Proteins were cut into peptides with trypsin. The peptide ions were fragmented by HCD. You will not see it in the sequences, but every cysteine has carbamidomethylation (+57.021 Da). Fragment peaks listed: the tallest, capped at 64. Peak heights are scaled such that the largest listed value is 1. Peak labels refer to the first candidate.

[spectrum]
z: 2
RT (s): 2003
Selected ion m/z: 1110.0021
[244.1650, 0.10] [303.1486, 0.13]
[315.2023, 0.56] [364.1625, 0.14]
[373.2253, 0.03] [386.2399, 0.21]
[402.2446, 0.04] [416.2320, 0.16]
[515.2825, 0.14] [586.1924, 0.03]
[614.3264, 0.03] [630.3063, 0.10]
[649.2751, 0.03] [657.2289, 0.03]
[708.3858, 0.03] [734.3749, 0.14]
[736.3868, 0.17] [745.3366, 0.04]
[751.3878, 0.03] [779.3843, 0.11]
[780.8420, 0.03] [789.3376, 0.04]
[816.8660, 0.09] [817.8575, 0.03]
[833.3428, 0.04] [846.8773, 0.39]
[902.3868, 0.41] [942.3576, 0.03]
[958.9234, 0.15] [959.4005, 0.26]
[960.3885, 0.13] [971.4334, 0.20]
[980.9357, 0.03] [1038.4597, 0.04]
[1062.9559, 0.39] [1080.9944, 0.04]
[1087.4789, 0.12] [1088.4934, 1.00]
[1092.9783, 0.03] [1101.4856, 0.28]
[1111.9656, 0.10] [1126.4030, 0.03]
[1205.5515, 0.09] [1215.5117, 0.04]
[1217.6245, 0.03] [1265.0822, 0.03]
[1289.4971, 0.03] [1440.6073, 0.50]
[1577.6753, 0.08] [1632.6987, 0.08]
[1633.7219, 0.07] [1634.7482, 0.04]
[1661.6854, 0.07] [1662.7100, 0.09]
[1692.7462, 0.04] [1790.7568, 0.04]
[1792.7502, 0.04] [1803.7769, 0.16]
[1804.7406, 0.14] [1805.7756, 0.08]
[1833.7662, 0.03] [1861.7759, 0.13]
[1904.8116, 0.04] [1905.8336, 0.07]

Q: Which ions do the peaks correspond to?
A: {"303.15": "b2+", "315.20": "y3+", "364.16": "int PEH", "386.24": "y4+", "416.23": "b3+", "515.28": "y5+", "630.31": "y6+", "745.34": "y7+", "751.39": "a6+", "779.38": "b6+", "789.34": "y15++", "902.39": "y17++", "958.92": "y18++", "971.43": "y9+", "1101.49": "p-NH3++", "1440.61": "y14+", "1577.68": "y15+", "1803.78": "y17+", "1805.78": "a16+", "1833.77": "b16+", "1904.81": "b17+"}

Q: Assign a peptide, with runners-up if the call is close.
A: (carb)-MKLPEHPEGGEPEDDEAPAK (almost certain)